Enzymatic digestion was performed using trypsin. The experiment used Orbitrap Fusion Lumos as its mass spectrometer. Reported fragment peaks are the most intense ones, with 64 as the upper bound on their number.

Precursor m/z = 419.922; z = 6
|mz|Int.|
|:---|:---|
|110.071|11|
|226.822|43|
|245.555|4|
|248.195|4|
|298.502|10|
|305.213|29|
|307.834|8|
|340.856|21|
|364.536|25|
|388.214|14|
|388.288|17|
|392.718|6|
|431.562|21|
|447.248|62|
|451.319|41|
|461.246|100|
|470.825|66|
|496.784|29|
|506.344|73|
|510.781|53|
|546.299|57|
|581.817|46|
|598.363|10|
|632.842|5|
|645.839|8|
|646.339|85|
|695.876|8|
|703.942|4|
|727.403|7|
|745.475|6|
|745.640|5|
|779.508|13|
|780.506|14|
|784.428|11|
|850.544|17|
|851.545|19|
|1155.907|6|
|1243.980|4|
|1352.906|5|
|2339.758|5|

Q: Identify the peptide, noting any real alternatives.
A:
#1 [TMTpro]-GVHEGHVAAEVIAGK[TMTpro]K[TMTpro] | 0.99

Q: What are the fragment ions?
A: y1 at 451.319, y3 2+ at 470.825, y4 2+ at 506.344, b3 at 598.363, b4 at 727.403, b5 at 784.428, b5 2+ at 392.718, b6 2+ at 461.246, b6 3+ at 307.834, b7 2+ at 510.781, b7 3+ at 340.856, b8 2+ at 546.299, b8 3+ at 364.536, b9 2+ at 581.817, b9 3+ at 388.214, b10 2+ at 646.339, b11 2+ at 695.876, y8-NH3 2+ at 703.942, immonium H at 110.071, whole tag at 305.213

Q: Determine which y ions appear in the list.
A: y1, y3 and y4.

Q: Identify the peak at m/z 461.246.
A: The ion observed at m/z 461.246 is b6 2+. It represents the first 6 residues (GVHEGH), charge 2+.